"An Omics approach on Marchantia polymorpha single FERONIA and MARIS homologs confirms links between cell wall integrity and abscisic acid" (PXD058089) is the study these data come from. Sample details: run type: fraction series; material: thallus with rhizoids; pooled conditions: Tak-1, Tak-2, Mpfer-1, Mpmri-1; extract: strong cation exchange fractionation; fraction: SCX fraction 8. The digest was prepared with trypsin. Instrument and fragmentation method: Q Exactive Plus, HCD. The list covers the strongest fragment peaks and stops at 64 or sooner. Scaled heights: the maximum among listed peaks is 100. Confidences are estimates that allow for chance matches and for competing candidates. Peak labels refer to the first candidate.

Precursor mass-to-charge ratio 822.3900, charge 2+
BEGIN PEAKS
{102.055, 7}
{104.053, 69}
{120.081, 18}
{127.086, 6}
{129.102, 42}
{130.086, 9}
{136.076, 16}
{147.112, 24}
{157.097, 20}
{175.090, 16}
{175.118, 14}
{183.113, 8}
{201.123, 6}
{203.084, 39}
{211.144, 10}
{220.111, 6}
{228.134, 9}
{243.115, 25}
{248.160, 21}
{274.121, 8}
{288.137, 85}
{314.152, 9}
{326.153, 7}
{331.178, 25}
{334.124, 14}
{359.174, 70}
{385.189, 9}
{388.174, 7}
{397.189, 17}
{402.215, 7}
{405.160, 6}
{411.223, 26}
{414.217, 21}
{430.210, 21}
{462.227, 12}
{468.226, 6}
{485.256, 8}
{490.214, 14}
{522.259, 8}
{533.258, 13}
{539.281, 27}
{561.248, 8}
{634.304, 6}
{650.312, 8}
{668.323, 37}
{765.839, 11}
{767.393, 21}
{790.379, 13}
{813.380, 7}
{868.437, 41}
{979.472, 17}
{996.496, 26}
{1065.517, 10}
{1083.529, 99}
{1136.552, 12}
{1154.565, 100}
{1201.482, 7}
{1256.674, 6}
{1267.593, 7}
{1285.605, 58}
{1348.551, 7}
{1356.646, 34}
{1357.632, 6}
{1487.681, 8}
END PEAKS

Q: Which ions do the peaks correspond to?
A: 102.055: imm. E, 104.053: imm. M, 129.102: a2+, 130.086: y1-NH3+, 136.076: imm. Y, 147.112: y1+, 157.097: b2+, 175.090: internal MA-CO, 183.113: internal TV-H2O, 201.123: internal TV, 203.084: internal MA, 248.160: y2+, 274.121: internal AMA, 288.137: b3+, 331.178: a4+, 334.124: internal MAM, 359.174: b4+, 405.160: internal MAMA, 411.223: y3+, 490.214: b5+, 522.259: y4-NH3+, 533.258: y9-H2O++, 539.281: y4+, 561.248: b6+, 634.304: y11-H2O++, 650.312: y5-H2O+, 668.323: y5+, 767.393: y6+, 813.380: parent-H2O++, 868.437: y7+, 979.472: y8-NH3+, 996.496: y8+, 1065.517: y9-H2O+, 1083.529: y9+, 1136.552: y10-H2O+, 1154.565: y10+, 1267.593: y11-H2O+, 1285.605: y11+, 1356.646: y12+, 1487.681: y13+

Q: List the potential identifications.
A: {"GVMAMASQTVEQYTK": "near certain"}

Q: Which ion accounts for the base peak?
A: The peak at m/z 1154.565 is assigned to y10+, which represents the last 10 residues (ASQTVEQYTK), charge 1+.

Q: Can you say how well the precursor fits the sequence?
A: The m/z should be 822.3920 in theory, so the error is -2.5 ppm.